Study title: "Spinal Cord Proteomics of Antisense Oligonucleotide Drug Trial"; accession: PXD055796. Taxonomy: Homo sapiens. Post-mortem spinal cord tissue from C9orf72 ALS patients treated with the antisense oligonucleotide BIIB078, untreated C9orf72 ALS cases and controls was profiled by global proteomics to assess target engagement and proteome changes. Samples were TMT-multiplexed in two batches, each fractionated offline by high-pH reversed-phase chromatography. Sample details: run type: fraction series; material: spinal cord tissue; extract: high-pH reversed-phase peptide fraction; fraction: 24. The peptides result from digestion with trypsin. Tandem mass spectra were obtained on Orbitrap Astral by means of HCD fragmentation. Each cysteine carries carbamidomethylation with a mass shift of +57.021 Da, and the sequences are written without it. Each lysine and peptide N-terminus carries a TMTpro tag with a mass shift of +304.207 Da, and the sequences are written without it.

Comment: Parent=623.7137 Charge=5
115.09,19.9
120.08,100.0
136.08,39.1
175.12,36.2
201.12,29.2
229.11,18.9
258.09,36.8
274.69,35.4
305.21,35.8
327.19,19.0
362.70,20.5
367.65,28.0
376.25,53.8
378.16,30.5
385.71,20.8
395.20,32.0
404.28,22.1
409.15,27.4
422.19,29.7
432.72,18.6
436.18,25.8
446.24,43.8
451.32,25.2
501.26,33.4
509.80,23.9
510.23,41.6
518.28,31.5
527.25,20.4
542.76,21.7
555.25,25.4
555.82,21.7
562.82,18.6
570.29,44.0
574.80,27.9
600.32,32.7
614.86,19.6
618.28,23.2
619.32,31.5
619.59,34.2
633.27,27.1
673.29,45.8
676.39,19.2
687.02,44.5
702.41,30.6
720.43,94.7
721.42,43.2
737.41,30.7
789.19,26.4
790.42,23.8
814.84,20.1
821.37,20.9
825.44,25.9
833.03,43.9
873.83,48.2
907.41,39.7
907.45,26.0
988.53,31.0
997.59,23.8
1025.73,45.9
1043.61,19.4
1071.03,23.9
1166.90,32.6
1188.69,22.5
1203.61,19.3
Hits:
#1 AVSTGVQAGIPMPCFTTALSFYDGYR isolated at M+1 (probable)
Mods: only the fixed ones; Source protein: 6-phosphogluconate dehydrogenase, decarboxylating (PGD, P52209); Protein's organism: Homo sapiens; Measured neutral mass: 3113.532 Da (M+1 peak)
Explained peaks:
m/z 120.08: imm(F)
m/z 136.08: imm(Y)
m/z 175.12: y1
m/z 305.21: cleaved tag
m/z 376.25: b1
m/z 395.20: y3
m/z 510.23: y4
m/z 673.29: y5
m/z 702.41: b5-H2O
m/z 720.43: b5
m/z 907.41: y7
m/z 1188.69: b10